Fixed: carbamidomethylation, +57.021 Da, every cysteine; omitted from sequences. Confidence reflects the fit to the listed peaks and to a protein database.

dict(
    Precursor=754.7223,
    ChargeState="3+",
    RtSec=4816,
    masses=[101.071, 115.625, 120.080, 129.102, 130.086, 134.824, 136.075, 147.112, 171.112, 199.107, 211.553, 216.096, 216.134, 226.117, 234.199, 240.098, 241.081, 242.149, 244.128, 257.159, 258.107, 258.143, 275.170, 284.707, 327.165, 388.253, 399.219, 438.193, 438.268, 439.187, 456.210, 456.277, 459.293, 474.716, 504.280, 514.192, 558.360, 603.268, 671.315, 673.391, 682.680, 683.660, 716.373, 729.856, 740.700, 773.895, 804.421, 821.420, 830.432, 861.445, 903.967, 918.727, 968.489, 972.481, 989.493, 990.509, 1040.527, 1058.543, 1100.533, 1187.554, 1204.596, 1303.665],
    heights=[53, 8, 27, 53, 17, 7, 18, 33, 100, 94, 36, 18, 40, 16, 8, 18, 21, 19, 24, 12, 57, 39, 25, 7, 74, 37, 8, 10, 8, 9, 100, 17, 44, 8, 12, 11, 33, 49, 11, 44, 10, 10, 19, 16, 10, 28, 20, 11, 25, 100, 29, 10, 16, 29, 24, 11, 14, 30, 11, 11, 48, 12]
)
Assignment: (fo)-GIQEFLDKVSQQGMDVALQK
Confidence: probable, 85%
Modifications: formylation on the N-terminus
Theoretical neutral mass: 2261.1362 Da
Precursor error: +3.9 ppm
Observed mass: 2261.145 Da
Ion assignments: y1 +K at 147.112; y2 +Q at 275.170; y3 +L at 388.253; y4 +A at 459.293; y5 +V at 558.360; y6 +D at 673.391; y7 +M at 804.421; y8 +G at 861.445; y9 +Q at 989.493; y11 +SQ at 1204.596; y12 +V at 1303.665; y14^2+ +DK at 773.895; y15^2+ +L at 830.432; y16^2+ +F at 903.967; y17^2+ +E at 968.489; b2 +(fo)-GI at 199.107; b3 +Q at 327.165; b4 +E at 456.210; b5 +F at 603.268; b6 +L at 716.373; b9 +DKV at 1058.543; b13^2+ at 729.856; y1-H2O at 129.102; y1-NH3 at 130.086; y2-H2O at 257.159; y2-NH3 at 258.143; y9-NH3 at 972.481; y10-NH3 at 1100.533; y11-NH3 at 1187.554; y15-H2O^2+ at 821.420; b4-H2O at 438.193; b4-NH3 at 439.187; b9-H2O at 1040.527; a2 at 171.112; int(SQ) at 216.096; int(DK-CO) at 216.134; int(QE-H2O) at 240.098; int(IQ) at 242.149; int(DK) at 244.128; int(QE) at 258.107; int(DVAL) at 399.219; int(LDKV) at 456.277; int(FLDK) at 504.280; imm Q at 101.071; imm F at 120.080; y9 M+1 at 990.509

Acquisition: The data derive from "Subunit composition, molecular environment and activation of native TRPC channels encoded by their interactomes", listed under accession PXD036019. Species listed for the study: Mus musculus and Rattus norvegicus. Sample details: material: brain plasma membrane-enriched fraction; genotype: TRPC1 knockout; treatment: affinity purification with anti-TRPC1 antibodies (1A+1B); extract: solubilised in ComplexioLyte CL-91. The peptides come from proteins digested with trypsin.